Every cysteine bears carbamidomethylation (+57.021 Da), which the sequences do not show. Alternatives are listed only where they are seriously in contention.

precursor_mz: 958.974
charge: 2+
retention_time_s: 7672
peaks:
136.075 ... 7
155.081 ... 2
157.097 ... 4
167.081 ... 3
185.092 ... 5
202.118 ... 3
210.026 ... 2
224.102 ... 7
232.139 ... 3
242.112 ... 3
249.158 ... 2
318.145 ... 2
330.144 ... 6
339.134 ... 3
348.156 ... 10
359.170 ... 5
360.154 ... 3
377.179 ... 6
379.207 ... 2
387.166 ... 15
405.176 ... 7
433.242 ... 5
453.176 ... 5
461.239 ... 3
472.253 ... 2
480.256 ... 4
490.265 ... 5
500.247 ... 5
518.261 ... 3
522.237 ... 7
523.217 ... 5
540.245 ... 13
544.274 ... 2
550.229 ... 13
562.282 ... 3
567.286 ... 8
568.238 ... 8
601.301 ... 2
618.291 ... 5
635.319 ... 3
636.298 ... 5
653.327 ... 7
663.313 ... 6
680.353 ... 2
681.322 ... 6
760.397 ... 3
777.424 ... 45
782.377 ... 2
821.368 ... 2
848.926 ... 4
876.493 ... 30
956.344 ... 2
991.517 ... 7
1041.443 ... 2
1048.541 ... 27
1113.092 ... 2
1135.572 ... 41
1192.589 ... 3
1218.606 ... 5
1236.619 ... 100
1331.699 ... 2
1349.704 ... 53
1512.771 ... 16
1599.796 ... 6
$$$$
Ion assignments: y2 +GR = 232.14 | y3 +F = 379.21 | y4 +T = 480.26 | y5 +S = 567.29 | y7 +PL = 777.42 | y8 +V = 876.49 | y9 +D = 991.52 | y10 +G = 1048.54 | y11 +S = 1135.57 | y12 +T = 1236.62 | y13 +I = 1349.70 | y14 +Y = 1512.77 | y15 +S = 1599.80 | y16^2 +P = 848.93 | b3 +YGP = 318.15 | b4 +S = 405.18 | b5 +Y = 568.24 | b6 +I = 681.32 | b7 +T = 782.38 | b10 +SGD = 1041.44 | y7-NH3 = 760.40 | y12-H2O = 1218.61 | y13-H2O = 1331.70 | b4-H2O = 387.17 | b5-H2O = 550.23 | b6-H2O = 663.31 | a4 = 377.18 | a5 = 540.25 | a6 = 653.33 | int GP = 155.08 | int PS-CO = 157.10 | int PS-H2O = 167.08 | int PS = 185.09 | int GPS-H2O = 224.10 | int GPS = 242.11 | int PSY-H2O = 330.14 | int PSY = 348.16 | int PSYI = 461.24 | int PSYIT = 562.28 | immonium Y = 136.08
Candidate peptides:
1) YGPSYITSGDVPLSTFGR - 0.99
Modifications: none | Formula: C87H129N21O28 | Calculated monoisotopic mass: 1915.9316 Da | Cleavages seen: 14 of 17 | Order not shown by the fragments: Y1-G2, P12-L13, G17-R18

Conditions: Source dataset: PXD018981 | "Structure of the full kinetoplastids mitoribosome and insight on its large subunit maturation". Species listed for the study: Leishmania tarentolae and Trypanosoma cruzi cruzi. Proteins were subjected to digestion with trypsin. The mass spectrometer used for acquisition was Q Exactive.